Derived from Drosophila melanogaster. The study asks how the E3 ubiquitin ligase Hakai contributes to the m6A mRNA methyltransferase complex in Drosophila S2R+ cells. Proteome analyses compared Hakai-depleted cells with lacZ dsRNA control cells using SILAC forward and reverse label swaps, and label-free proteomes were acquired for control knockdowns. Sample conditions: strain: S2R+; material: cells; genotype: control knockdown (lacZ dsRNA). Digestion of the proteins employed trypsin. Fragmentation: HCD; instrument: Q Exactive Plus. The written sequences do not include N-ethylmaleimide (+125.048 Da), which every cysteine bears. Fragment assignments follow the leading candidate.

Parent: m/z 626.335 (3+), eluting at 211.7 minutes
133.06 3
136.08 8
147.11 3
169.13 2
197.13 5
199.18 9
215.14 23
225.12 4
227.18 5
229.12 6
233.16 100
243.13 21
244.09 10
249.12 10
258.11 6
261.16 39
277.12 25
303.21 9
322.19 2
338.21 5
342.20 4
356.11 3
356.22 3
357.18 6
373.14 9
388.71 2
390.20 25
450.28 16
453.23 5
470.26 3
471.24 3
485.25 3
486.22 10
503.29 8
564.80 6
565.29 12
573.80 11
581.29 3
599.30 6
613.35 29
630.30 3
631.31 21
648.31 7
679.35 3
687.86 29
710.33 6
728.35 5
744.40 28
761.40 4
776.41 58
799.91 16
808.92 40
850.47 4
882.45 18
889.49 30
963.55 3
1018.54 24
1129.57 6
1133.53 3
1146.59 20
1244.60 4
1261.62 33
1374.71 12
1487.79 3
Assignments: [(147.11, "y1 +K"), (303.21, "y2 +R"), (450.28, "y3 +F"), (613.35, "y4 +Y"), (776.41, "y5 +Y"), (388.71, "y5++"), (889.49, "y6 +I"), (1018.54, "y7 +E"), (1146.59, "y8 +Q"), (573.80, "y8++"), (1261.62, "y9 +D"), (631.31, "y9++"), (1374.71, "y10 +L"), (687.86, "y10++"), (1487.79, "y11 +L"), (744.40, "y11++"), (808.92, "y12++ +E"), (882.45, "y13++ +F"), (261.16, "b2 +LF"), (390.20, "b3 +E"), (503.29, "b4 +L"), (1129.57, "y8-NH3"), (564.80, "y8-H2O++"), (565.29, "y8-NH3++"), (1244.60, "y9-NH3"), (679.35, "y10-NH3++"), (799.91, "y12-H2O++"), (233.16, "a2"), (199.18, "internal-LL-CO"), (215.14, "internal-EL-CO"), (225.12, "internal-EL-H2O"), (227.18, "internal-LL"), (229.12, "internal-LD"), (243.13, "internal-EL"), (244.09, "internal-DQ"), (249.12, "internal-FE-CO"), (258.11, "internal-QE"), (277.12, "internal-FE"), (338.21, "internal-ELL-H2O"), (342.20, "internal-LLD"), (356.22, "internal-ELL"), (357.18, "internal-LDQ"), (373.14, "internal-DQE"), (470.26, "internal-LLDQ"), (471.24, "internal-ELLD"), (486.22, "internal-LDQE"), (630.30, "internal-YYFR"), (136.08, "imm Y")]
What it could be: {"LFELLDQEIYYFRK": "secure, 99%"}
PTMs: none
Cleavages seen: 13 of 13
Protein's organism: Drosophila melanogaster
Precursor neutral mass: 1875.983 Da
Residues the ladder does not order: none